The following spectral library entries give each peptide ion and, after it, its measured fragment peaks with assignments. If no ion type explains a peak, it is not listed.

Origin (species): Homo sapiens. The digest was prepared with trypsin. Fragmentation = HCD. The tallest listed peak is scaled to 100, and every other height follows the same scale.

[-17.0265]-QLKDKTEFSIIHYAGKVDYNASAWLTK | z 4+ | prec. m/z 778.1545
peak 110.071 / 36 "immonium H"
peak 120.081 / 34 "immonium F"
peak 129.102 / 100 "y1-H2O"
peak 130.086 / 21 "y1-NH3"
peak 136.076 / 52 "immonium Y"
peak 147.113 / 35 "y1"
peak 159.092 / 49 "immonium W"
peak 197.129 / 9 "a2"
peak 207.114 / 5 "b2-H2O"
peak 215.139 / 5 "int(LT)"
peak 244.129 / 9 "int(KD)"
peak 248.160 / 36 "y2"
peak 251.150 / 7 "int(IH)"
peak 301.130 / 9 "int(HY)"
peak 345.157 / 5 "int(SAW)"
peak 356.229 / 8 "int(AGKV)"
peak 361.244 / 14 "y3"
peak 468.244 / 20 "b4"
peak 547.323 / 13 "y4"
peak 596.339 / 12 "b5"
peak 618.360 / 12 "y5"
peak 705.391 / 22 "y6"
peak 776.430 / 17 "y7"
peak 826.423 / 7 "b7"
peak 890.472 / 18 "y8"
peak 1060.519 / 7 "b9"
peak 1168.557 / 13 "y10"
peak 1173.617 / 18 "b10"
peak 1267.621 / 10 "y11"
peak 1286.700 / 21 "b11"
Probability: 99%

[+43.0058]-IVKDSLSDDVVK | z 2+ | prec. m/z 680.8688
peak 129.102 / 100 "a1"
peak 130.086 / 11 "y1-NH3"
peak 147.113 / 20 "y1"
peak 157.097 / 19 "b1"
peak 173.128 / 6 "int(SL-CO)"
peak 199.143 / 4 "int(VV)"
peak 201.123 / 4 "int(SL)"
peak 228.170 / 11 "a2"
peak 244.128 / 4 "int(KD)"
peak 246.181 / 14 "y2"
peak 318.092 / 4 "int(SDD)"
peak 345.249 / 6 "y3"
peak 417.160 / 5 "int(SDDV)"
peak 460.274 / 5 "y4"
peak 499.286 / 4 "b4"
peak 553.289 / 20 "y10(2+)"
peak 602.824 / 6 "y11(2+)"
peak 662.332 / 14 "y6"
peak 862.448 / 18 "y8"
peak 959.463 / 12 "y9-H2O"
peak 977.476 / 40 "y9"
peak 1016.489 / 8 "b9"
peak 1105.569 / 21 "y10"
peak 1204.636 / 6 "y11"
Probability: 99%

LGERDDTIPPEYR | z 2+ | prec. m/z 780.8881
peak 102.055 / 6 "immonium E"
peak 112.087 / 4 "immonium R-NH3"
peak 136.076 / 13 "immonium Y"
peak 175.119 / 40 "y1"
peak 189.087 / 6 "int(DT-CO)"
peak 217.082 / 6 "int(DT)"
peak 321.156 / 6 "y2-NH3"
peak 338.182 / 100 "y2"
peak 456.256 / 7 "b4"
peak 564.281 / 5 "y4"
peak 571.283 / 19 "b5"
peak 631.312 / 15 "y10(2+)"
peak 644.304 / 23 "y5-NH3"
peak 661.331 / 66 "y5"
peak 686.311 / 49 "b6"
peak 770.334 / 4 "b7-NH3"
peak 771.881 / 21 "parent-H2O(2+)"
peak 772.377 / 24 "parent-NH3(2+)"
peak 774.414 / 6 "y6"
peak 787.357 / 9 "b7"
peak 872.448 / 16 "a8"
peak 875.464 / 43 "y7"
peak 882.439 / 4 "b8-H2O"
peak 900.443 / 43 "b8"
peak 990.490 / 19 "y8"
peak 1087.505 / 5 "y9-H2O"
peak 1105.515 / 11 "y9"
peak 1195.595 / 11 "a11"
peak 1223.591 / 54 "b11"
peak 1386.655 / 6 "b12"
peak 1387.656 / 8 "b12 isotope"
Probability: 99%

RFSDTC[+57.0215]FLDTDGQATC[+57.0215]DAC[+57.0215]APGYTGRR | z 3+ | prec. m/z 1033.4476
peak 157.108 / 6 "y1-H2O"
peak 175.119 / 17 "y1"
peak 377.112 / 3 "int(DTC[+57.0215])"
peak 395.202 / 9 "y7-NH3(2+)"
peak 403.716 / 21 "y7(2+)"
peak 439.235 / 8 "y8(2+)"
peak 472.261 / 4 "y4-NH3"
peak 489.207 / 6 "b4-NH3"
peak 506.234 / 49 "b4"
peak 519.250 / 6 "y9(2+)"
peak 554.768 / 100 "y10(2+)"
peak 607.281 / 4 "b5"
peak 612.283 / 4 "y11(2+)"
peak 692.346 / 4 "y6-NH3"
peak 742.821 / 4 "y13(2+)"
peak 767.311 / 6 "b6"
peak 778.338 / 5 "y14(2+)"
peak 789.399 / 29 "y7-NH3"
peak 806.425 / 8 "y7"
peak 860.436 / 10 "y8-NH3"
peak 862.370 / 4 "y16-NH3(2+)"
peak 870.879 / 81 "y16(2+)"
peak 886.384 / 3 "a7"
peak 914.381 / 10 "b7"
peak 978.916 / 36 "y18(2+)"
peak 1020.469 / 7 "y9-NH3"
peak 1027.769 / 42 "parent-NH3(3+)"
peak 1091.505 / 5 "y10-NH3"
peak 1108.529 / 7 "y10"
peak 1125.461 / 4 "b9-NH3"
peak 1142.491 / 35 "b9"
peak 1206.529 / 5 "y11-NH3"
peak 1243.538 / 4 "b10"
peak 1297.044 / 18 "y23(2+)"
peak 1341.542 / 6 "b11-NH3"
peak 1358.565 / 43 "b11"
peak 1366.560 / 6 "y12-NH3"
peak 1415.587 / 5 "b12"
peak 1462.603 / 3 "b26(2+)"
peak 1463.097 / 7 "y26-NH3(2+)"
peak 1467.607 / 5 "y13-NH3"
peak 1471.608 / 6 "y26(2+)"
peak 1472.107 / 13 "y26(2+) isotope"
peak 1538.645 / 4 "y14-NH3"
peak 1543.644 / 5 "b13"
peak 1614.679 / 4 "b14"
peak 1990.786 / 12 "b17"
Probability: 99%

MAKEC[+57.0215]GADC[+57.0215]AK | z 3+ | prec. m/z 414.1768
peak 102.056 / 13 "immonium E"
peak 104.053 / 62 "immonium M"
peak 129.103 / 95 "y1-H2O"
peak 130.087 / 6 "y1-NH3"
peak 147.113 / 14 "y1"
peak 200.140 / 30 "y2-H2O"
peak 378.180 / 15 "y3"
peak 493.206 / 16 "y4"
peak 519.720 / 17 "y9(2+)"
peak 555.240 / 100 "y10(2+)"
peak 621.260 / 15 "y6"
peak 781.296 / 14 "y7"
peak 910.344 / 56 "y8"
Probability: 99%